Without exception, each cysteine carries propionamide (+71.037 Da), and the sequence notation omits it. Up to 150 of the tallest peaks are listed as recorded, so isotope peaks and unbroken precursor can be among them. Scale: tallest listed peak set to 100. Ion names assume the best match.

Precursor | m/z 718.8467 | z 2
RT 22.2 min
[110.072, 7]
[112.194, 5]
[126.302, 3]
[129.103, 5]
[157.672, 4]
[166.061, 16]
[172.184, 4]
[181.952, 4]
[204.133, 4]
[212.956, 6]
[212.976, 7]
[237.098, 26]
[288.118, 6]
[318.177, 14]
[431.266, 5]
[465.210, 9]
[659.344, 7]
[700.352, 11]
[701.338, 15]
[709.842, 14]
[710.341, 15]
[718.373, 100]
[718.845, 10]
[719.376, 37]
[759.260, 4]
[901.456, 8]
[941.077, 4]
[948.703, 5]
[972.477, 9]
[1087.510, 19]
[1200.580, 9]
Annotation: imm(H) (110.072), b1 (166.061), b2 (237.098), b4 (465.210), y7 (659.344), parent-H2O++ (709.842), parent-NH3++ (710.341), parent++ (718.845), y9 (901.456), y10 (972.477), y11 (1087.510), y12 (1200.580)
Putative IDs:
1. (fo)-HALDANQGTATGPR 0.35
Measured neutral mass: 1435.679 Da

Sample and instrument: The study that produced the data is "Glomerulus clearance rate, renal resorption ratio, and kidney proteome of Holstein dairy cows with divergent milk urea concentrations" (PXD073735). The sample was sourced from Bos taurus. Experimental condition: strain: German Holstein; material: kidney cortex and medulla; medium: total mixed ration, 15% crude protein. Protease used: trypsin. For these measurements the instrument was Q Exactive HF.